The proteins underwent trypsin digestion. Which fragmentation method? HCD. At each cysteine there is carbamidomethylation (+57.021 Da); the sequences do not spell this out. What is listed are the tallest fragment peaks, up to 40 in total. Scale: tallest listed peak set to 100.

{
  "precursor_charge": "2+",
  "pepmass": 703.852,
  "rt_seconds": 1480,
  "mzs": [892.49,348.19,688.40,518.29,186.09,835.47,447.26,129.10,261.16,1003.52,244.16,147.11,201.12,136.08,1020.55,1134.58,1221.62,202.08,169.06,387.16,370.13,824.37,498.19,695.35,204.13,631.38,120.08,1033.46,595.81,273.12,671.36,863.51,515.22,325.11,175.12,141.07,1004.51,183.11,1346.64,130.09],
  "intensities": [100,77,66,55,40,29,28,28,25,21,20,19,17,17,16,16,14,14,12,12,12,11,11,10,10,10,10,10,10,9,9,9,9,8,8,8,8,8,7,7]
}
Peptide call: ANSNQGFGIAVSGGK [very high]
Mods: none | Chemical formula: C59H95N19O21 | Explained intensity: 81% | Bond coverage: 13 of 14 | Order not fixed by the main ion series: A1-N2
Fragment matches:
immonium F	120.08
y1-H2O	129.10
y1-NH3	130.09
y1	147.11
b2-NH3	169.06
b2	186.09
int. NS	202.08
y2	204.13
y3	261.16
b3	273.12
y4	348.19
b4-NH3	370.13
b4	387.16
y5	447.26
b5-NH3	498.19
b5	515.22
y6	518.29
y7	631.38
y8	688.40
p-NH3^2	695.35
y9	835.47
y10	892.49
y11-NH3	1003.52
y11	1020.55
y12	1134.58
y13	1221.62